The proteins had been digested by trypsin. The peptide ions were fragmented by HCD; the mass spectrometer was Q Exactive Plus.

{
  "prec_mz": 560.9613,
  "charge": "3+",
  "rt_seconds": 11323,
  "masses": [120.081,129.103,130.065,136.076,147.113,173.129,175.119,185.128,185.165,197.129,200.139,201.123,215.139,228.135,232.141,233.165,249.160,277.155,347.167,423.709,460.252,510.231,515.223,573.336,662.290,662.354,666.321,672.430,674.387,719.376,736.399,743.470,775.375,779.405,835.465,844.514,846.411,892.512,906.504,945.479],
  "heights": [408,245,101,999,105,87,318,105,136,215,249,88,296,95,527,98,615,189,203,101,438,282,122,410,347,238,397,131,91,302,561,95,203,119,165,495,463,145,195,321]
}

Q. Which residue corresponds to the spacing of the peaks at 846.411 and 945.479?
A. The difference is 99.068, which corresponds to valine (V), residue mass 99.068.

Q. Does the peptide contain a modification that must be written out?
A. None.

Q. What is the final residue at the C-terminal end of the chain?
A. Arginine, R.

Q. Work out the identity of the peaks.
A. 120.081 immonium F; 136.076 immonium Y; 175.119 y(1); 185.128 int(IA); 232.141 y(2); 249.160 int(YL-CO); 277.155 int(YL); 347.167 y(3); 423.709 b(7)++; 460.252 y(4); 515.223 b(4); 573.336 y(5); 662.290 b(5); 719.376 y(6)-NH3; 736.399 y(6); 775.375 b(6); 835.465 y(7); 846.411 b(7); 906.504 y(8); 945.479 b(8)

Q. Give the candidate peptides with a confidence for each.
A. QRDDFIAVYLLDGR
Probability correct: 99%